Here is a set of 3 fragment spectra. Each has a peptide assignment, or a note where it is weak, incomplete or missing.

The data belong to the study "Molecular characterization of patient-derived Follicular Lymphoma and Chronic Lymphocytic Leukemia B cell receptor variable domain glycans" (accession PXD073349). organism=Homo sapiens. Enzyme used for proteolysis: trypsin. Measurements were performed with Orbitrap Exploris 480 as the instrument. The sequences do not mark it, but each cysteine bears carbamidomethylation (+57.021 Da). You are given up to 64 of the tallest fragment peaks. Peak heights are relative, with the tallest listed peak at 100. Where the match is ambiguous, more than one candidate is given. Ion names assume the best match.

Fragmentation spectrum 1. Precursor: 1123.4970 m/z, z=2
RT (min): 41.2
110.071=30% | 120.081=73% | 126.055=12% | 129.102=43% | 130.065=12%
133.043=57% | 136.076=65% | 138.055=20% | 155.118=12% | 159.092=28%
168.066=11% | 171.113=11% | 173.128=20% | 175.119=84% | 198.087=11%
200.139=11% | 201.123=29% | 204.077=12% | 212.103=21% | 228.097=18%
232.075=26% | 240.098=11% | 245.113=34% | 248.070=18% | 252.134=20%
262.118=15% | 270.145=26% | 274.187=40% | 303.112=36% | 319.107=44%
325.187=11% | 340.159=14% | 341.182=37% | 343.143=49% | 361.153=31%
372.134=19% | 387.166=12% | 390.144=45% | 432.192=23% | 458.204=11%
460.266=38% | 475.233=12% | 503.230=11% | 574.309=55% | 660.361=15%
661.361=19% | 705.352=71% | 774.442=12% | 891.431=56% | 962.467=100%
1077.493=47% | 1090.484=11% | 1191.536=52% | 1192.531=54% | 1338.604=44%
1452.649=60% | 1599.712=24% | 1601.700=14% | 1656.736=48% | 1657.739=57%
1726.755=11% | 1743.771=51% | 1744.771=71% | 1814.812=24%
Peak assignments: 1599.712 -> y14, 1656.736 -> y15 +G, 1814.812 -> y17 +GT, 248.070 -> b2 +SC, 361.153 -> b3 +I, 432.192 -> b4 +A, 129.102 -> y1-H2O, 343.143 -> b3-H2O, 133.043 -> imm C(cam), 1657.739 -> y15 M+1
Best candidate: SCIAGTGPDEPEKLEGAEEEK (low, 55%)

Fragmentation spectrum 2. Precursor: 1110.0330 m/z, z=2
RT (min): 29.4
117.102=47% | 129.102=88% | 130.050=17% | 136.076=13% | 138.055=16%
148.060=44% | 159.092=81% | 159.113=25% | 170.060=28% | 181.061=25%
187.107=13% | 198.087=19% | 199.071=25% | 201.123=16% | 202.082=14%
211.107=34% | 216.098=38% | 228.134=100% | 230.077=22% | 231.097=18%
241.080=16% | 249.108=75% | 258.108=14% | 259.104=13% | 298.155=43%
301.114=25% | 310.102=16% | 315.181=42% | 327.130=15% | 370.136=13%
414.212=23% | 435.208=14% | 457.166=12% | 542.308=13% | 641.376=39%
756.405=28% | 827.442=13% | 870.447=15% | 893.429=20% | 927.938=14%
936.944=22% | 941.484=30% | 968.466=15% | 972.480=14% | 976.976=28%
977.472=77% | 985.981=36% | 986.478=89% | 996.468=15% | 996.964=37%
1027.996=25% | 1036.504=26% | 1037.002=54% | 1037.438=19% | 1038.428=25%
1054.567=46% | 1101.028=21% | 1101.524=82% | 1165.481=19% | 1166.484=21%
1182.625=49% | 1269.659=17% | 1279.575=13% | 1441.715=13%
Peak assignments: 148.060 -> y1 +E, 249.108 -> y2 +T, 435.208 -> y4 +SV, 1037.438 -> y10, 996.468 -> y18 2+, 228.134 -> b2 +VQ, 414.212 -> b3 +W, 542.308 -> b4 +K, 641.376 -> b5 +V, 756.405 -> b6 +D, 870.447 -> b7 +N, 941.484 -> b8 +A, 1054.567 -> b9 +L, 1182.625 -> b10 +Q, 1269.659 -> b11 +S, 985.981 -> b18 2+, 1036.504 -> b19 2+ +T, 130.050 -> y1-H2O, 231.097 -> y2-H2O, 211.107 -> b2-NH3, 927.938 -> b17-NH3 2+, 976.976 -> b18-H2O 2+, 977.472 -> b18-NH3 2+, 1027.996 -> b19-NH3 2+, 1101.028 -> precursor-H2O 2+, 1101.524 -> precursor-NH3 2+, 159.113 -> internal SV-CO, 187.107 -> internal SV, 198.087 -> internal QS-H2O, 201.123 -> internal VT, 202.082 -> internal NS, 216.098 -> internal QS, 230.077 -> internal DN, 258.108 -> internal QE, 259.104 -> internal SGN, 301.114 -> internal DNA, 315.181 -> internal WK, 159.092 -> imm W, 1037.002 -> b19 2+ M+1
Best candidate: VQWKVDNALQSGNSQESVTE (high, 99%)
Precursor mass error: +0.6 ppm | Intensity explained: 66% | Backbone bonds with an ion: 13 of 19

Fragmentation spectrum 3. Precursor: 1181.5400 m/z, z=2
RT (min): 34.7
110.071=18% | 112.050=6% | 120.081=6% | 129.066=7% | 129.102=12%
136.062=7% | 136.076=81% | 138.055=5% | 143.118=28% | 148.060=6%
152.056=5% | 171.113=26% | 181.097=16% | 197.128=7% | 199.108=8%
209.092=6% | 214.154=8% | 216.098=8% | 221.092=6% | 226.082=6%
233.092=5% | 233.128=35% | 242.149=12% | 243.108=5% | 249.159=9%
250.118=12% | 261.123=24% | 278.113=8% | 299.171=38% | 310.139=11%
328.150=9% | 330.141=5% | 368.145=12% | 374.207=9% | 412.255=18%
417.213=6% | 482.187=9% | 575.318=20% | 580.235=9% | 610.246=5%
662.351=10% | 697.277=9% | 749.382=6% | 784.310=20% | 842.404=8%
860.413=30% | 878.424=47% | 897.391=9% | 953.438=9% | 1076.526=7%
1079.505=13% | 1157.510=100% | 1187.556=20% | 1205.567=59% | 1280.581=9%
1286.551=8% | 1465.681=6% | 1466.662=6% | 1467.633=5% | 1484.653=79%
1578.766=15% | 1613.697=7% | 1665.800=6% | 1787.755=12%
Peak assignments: 148.060 -> y1 +E, 368.145 -> y3 +YG, 482.187 -> y4 +N, 610.246 -> y5 +Q, 697.277 -> y6 +S, 784.310 -> y7 +S, 897.391 -> y8 +L, 1157.510 -> y10 +PY, 1286.551 -> y11 +E, 1484.653 -> y13 +PT, 1613.697 -> y14 +E, 1787.755 -> y16 +SS, 171.113 -> b2 +GL, 299.171 -> b3 +Q, 412.255 -> b4 +L, 575.318 -> b5 +Y, 662.351 -> b6 +S, 749.382 -> b7 +S, 878.424 -> b8 +E, 1076.526 -> b10 +PT, 1205.567 -> b11 +E, 1465.681 -> b13 +PY, 1578.766 -> b14 +L, 1665.800 -> b15 +S, 1467.633 -> y13-NH3, 860.413 -> b8-H2O, 1187.556 -> b11-H2O, 143.118 -> a2, 181.097 -> internal PT-H2O, 199.108 -> internal PT, 214.154 -> internal LQ-CO, 216.098 -> internal SQ, 221.092 -> internal YG, 233.128 -> internal PY-CO, 242.149 -> internal LQ, 243.108 -> internal QN, 250.118 -> internal NY-CO, 261.123 -> internal PY, 278.113 -> internal NY, 310.139 -> internal EPT-H2O, 328.150 -> internal EPT, 330.141 -> internal SQN, 374.207 -> internal PYL, 136.076 -> imm Y
Best candidate: GLQLYSSEPTEPYLSSQNYGE (high, 99%)
Precursor mass error: +0.3 ppm | Intensity explained: 85% | Backbone bonds with an ion: 16 of 20